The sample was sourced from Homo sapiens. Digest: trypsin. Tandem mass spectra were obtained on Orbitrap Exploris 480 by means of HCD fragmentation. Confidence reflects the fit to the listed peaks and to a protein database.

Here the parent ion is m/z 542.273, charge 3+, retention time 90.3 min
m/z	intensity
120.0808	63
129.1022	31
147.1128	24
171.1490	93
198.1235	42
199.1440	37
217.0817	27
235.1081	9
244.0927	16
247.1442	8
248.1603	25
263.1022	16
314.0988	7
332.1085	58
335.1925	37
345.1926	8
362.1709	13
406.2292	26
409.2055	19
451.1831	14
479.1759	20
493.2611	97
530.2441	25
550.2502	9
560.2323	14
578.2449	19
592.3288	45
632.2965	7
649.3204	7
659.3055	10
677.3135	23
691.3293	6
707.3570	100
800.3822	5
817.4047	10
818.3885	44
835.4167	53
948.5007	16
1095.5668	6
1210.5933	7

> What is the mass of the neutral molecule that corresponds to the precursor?
1623.797 Da, which is the difference m/z − 1.00728 multiplied by 3.

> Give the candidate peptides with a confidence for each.
VVSEDFLQDVSASTK, probability 99%

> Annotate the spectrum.
y1	147.1128
y2	248.1603
y3	335.1925
y4	406.2292
y5	493.2611
y6	592.3288
y7	707.3570
y8	835.4167
y9	948.5007
y10	1095.5668
y11	1210.5933
b2	199.1440
b5	530.2441
b6	677.3135
y1-H2O	129.1022
y8-H2O	817.4047
y8-NH3	818.3885
y8-H2O++	409.2055
b6-H2O	659.3055
a2	171.1490
a6	649.3204
internal-SE	217.0817
internal-DF-CO	235.1081
internal-QD	244.0927
internal-DF	263.1022
internal-SED-H2O	314.0988
internal-SED	332.1085
internal-SEDF	479.1759
F immonium	120.0808

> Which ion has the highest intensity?
You are looking at y7 at m/z 707.3570, which corresponds to the last 7 residues (DVSASTK), charge 1+.

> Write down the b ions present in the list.
b2, b5 and b6.

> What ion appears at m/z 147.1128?
m/z 147.1128 is y1: the last residue (K), charge 1+.